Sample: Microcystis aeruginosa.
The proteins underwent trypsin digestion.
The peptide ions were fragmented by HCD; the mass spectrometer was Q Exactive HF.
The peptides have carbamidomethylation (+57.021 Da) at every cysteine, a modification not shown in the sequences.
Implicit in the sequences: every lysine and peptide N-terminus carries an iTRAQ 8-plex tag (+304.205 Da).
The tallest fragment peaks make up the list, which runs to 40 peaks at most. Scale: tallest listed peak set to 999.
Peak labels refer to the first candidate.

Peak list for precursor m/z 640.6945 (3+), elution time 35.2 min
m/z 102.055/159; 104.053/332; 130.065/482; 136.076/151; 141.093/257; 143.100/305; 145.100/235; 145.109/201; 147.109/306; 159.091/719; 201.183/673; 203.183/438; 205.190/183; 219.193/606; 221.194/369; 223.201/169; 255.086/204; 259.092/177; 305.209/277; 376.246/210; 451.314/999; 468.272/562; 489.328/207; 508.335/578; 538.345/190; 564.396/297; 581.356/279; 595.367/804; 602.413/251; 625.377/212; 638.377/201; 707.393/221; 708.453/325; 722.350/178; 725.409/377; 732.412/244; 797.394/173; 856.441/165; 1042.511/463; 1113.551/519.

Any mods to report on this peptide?
No modifications to list.

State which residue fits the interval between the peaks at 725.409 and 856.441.
The two peaks differ by 131.032; this matches methionine (M), residue mass 131.040.

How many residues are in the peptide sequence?
13 residues.

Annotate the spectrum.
{"E immonium": 102.055, "M immonium": 104.053, "Y immonium": 136.076, "cleaved tag": 305.209, "y1": 451.314, "b1": 468.272, "y2": 508.335, "b2": 581.356, "y3": 595.367, "b3": 638.377, "b4-18": 707.393, "y4": 708.453, "b4": 725.409, "b5": 856.441, "b7": 1042.511, "b8": 1113.551}

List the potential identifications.
YLGSMEGAVLSGK
P(correct): 0.99

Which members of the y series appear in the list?
y1, y2, y3 and y4.

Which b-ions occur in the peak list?
b1, b2, b3, b4, b5, b7 and b8.

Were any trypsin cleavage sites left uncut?
Zero missed sites.

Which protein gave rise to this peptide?
Phytoene dehydrogenase (pds, B0JT71), residues 435 to 447.